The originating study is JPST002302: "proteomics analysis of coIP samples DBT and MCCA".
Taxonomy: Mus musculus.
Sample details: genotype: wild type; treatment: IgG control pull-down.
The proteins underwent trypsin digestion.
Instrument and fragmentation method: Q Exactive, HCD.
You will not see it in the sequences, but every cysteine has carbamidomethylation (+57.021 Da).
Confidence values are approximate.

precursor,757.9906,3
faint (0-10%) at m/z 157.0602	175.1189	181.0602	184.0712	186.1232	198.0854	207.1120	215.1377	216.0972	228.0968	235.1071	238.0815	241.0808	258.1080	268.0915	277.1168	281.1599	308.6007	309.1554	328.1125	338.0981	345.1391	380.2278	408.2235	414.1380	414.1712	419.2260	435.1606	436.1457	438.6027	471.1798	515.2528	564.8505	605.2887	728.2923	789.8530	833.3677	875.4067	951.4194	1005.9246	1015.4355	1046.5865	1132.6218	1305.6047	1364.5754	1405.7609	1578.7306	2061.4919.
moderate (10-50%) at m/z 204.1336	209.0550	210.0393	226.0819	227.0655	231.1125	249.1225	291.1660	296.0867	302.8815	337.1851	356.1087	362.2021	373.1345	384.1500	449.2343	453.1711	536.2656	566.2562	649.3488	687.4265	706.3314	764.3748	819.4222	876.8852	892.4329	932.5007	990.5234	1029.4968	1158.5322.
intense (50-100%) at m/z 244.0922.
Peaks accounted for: 204.13 -> y2 | 291.17 -> y3 | 362.20 -> y4 | 449.23 -> y5 | 536.27 -> y6 | 649.35 -> y7 | 764.37 -> y8 | 892.43 -> y9 | 1029.50 -> y10 | 515.25 -> y10++ | 1158.53 -> y11 | 1305.60 -> y12 | 789.85 -> y15++ | 833.37 -> y16++ | 876.89 -> y17++ | 244.09 -> b2 | 373.13 -> b3 | 186.12 -> y2-H2O | 875.41 -> y9-NH3 | 226.08 -> b2-H2O | 227.07 -> b2-NH3 | 356.11 -> b3-NH3 | 216.10 -> a2 | 345.14 -> a3 | 207.11 -> internal-FS-CO | 235.11 -> internal-FS | 249.12 -> internal-EF-CO | 258.11 -> internal-QE | 277.12 -> internal-EF
Peptide matches:
1. DQEFSSSDAFEHQDISSASGK - 99%
Mods: none; Monoisotopic mass: 2270.9564 Da; Share of listed intensity explained: 54%; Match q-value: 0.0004; Protein: Protein prune homolog 2 (Prune2, Q52KR3); Protein positions: 1353-1373; Species: Mus musculus; Neutral mass: 2270.950 Da; Residues the ladder does not order: D1-Q2, S7-A9, G20-K21